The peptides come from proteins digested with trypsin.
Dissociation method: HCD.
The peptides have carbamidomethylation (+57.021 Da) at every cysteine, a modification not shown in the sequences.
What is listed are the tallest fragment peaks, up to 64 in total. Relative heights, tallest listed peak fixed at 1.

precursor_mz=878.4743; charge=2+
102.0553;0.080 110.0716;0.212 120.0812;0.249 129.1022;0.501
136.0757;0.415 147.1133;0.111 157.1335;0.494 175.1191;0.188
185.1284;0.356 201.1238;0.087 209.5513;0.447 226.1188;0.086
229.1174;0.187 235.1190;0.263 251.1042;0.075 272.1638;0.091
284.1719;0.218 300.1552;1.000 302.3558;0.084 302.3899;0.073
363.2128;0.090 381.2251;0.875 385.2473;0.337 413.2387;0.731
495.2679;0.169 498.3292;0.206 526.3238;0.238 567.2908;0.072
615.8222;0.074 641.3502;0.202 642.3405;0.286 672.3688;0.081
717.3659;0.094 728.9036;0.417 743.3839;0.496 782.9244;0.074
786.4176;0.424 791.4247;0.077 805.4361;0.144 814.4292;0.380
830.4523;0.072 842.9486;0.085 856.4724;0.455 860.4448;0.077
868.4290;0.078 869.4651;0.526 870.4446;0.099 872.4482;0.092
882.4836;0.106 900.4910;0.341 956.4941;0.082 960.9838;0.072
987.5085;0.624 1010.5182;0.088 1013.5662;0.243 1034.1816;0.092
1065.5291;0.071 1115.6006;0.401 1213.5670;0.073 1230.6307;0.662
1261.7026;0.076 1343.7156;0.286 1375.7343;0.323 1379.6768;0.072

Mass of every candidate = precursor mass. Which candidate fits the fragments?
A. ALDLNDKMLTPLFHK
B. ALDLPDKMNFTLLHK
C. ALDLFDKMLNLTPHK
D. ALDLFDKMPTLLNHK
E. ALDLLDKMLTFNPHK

Best fit: E
Matched b and y ions stand at 11 for A, 11 for B, 13 for C, 11 for D and 25 for E.

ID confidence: 99%
Peak labels: 300.1552 b3, 381.2251 y3, 413.2387 b4, 1230.6307 y10, 987.5085 y8, 869.4651 prec-H2O^2, 129.1022 y1-H2O, 743.3839 y6, 157.1335 a2, 856.4724 y7, 786.4176 y13^2, 728.9036 y12^2, 1115.6006 y9, 185.1284 b2, 900.4910 b8, 385.2473 a4, 1375.7343 b12, 642.3405 y5, 1343.7156 y11, 235.1190 internal PH, 120.0812 immonium F, 1013.5662 b9, 526.3238 b5, 284.1719 y2, 110.0716 immonium H, 498.3292 a5, 641.3502 b6, 229.1174 internal LD, 495.2679 y4, 147.1133 y1, 882.4836 b8-H2O, 272.1638 a3, 363.2128 y3-H2O, 201.1238 internal LD-CO, 842.9486 y14^2, 672.3688 y11^2, 1261.7026 b11, 615.8222 y10^2